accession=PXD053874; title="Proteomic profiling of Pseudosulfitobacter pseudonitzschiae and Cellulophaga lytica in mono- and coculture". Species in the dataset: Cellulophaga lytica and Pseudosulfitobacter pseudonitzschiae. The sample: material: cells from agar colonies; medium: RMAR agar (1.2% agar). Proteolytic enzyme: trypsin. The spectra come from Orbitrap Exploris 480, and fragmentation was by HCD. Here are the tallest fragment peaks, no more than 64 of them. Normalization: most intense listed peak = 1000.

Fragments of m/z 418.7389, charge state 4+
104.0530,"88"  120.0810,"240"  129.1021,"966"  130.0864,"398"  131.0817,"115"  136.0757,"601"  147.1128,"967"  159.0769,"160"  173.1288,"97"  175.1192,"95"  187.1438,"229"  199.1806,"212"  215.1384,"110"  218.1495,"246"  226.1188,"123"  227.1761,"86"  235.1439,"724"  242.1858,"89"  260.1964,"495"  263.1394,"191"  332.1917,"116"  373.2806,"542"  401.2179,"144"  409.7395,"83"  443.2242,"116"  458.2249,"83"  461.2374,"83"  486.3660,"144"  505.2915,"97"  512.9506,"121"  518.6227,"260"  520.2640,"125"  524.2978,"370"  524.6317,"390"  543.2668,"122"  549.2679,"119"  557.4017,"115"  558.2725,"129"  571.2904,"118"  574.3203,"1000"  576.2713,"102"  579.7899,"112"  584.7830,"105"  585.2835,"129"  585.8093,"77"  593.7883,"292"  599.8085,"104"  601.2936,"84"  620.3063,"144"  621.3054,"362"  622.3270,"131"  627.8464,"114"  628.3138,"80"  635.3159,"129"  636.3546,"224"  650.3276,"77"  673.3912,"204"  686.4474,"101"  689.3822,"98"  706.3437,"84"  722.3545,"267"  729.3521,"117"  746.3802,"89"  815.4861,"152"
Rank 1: TGNKEAQKEEAILLK
Confidence in the match: high, 99%
PTMs: none
Theoretical neutral mass: 1670.9203 Da
Precursor mass error: +3.7 ppm
Intensity explained: 49%
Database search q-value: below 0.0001
Measured neutral mass: 1670.926 Da
Stretches of unproven order: N3-K4, E5-A6
Peak annotations: 129.10 is y1-H2O | 130.09 is y1-NH3 | 131.08 is a2 | 147.11 is y1 | 159.08 is b2 | 187.14 is y3(2+) | 242.19 is y2-H2O | 260.20 is y2 | 373.28 is y3 | 401.22 is b4 | 443.22 is int NKEA | 458.22 is int KEEA | 486.37 is y4 | 505.29 is y13(3+) | 524.30 is y14(3+) | 524.63 is y14(3+) M+1 | 549.27 is b10-H2O(2+) | 557.40 is y5 | 558.27 is b10(2+) | 584.78 is b11-H2O(2+) | 585.28 is b11-H2O(2+) M+1 | 593.79 is b11(2+) | 601.29 is b6 | 627.85 is y11-NH3(2+) | 650.33 is b12(2+) | 686.45 is y6 | 729.35 is b7 | 815.49 is y7